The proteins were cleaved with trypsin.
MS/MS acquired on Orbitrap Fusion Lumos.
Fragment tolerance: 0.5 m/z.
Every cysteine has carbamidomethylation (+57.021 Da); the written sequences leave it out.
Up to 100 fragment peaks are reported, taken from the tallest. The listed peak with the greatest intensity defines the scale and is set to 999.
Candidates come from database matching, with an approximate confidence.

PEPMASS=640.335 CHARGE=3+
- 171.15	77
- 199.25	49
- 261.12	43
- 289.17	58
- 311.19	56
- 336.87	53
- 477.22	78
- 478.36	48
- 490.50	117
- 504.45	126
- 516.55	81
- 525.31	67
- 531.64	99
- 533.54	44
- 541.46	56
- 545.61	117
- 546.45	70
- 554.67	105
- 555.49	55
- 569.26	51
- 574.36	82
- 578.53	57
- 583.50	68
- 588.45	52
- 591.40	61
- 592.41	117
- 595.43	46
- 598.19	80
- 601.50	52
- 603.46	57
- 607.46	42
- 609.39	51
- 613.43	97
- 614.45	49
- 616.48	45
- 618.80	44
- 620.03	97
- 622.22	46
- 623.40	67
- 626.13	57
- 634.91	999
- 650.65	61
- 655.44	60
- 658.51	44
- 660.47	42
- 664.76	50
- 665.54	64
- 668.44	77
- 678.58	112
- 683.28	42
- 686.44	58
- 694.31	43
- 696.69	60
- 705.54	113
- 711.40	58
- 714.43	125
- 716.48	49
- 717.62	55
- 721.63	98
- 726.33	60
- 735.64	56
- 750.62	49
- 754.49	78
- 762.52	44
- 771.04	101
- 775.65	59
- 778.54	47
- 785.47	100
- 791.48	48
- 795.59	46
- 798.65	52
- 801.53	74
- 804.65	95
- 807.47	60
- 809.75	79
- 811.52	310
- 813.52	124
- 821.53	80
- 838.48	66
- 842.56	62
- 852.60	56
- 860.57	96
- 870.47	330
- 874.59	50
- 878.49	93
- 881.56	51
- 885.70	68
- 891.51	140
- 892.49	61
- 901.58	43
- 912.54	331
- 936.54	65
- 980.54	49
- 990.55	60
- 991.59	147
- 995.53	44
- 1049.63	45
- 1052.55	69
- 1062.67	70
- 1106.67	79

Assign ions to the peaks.
504.45: b11^2 | 516.55: y9-H2O^2 | 525.31: y9^2 | 554.67: b12^2 | 574.36: y5-NH3 or b13-H2O^2 | 591.40: y5 | 592.41: y17^3 | 603.46: y11^2 | 714.43: b8 | 721.63: b15^2 | 754.49: y6 | 771.04: b16^2 | 811.52: y7 | 813.52: b9 | 870.47: b10 | 912.54: y8 | 1049.63: y9 | 1106.67: y10

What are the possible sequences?
GSRPSTAGVGHTGYLVFGR (very high)

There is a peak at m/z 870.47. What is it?
Identity of m/z 870.47: b10 - the first 10 residues (GSRPSTAGVG), charge 1+.

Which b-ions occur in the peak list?
b8, b9, b10, b11, b12, b15 and b16.

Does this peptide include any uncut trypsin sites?
Zero missed sites.

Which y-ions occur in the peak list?
y5, y6, y7, y8, y9, y10, y11 and y17.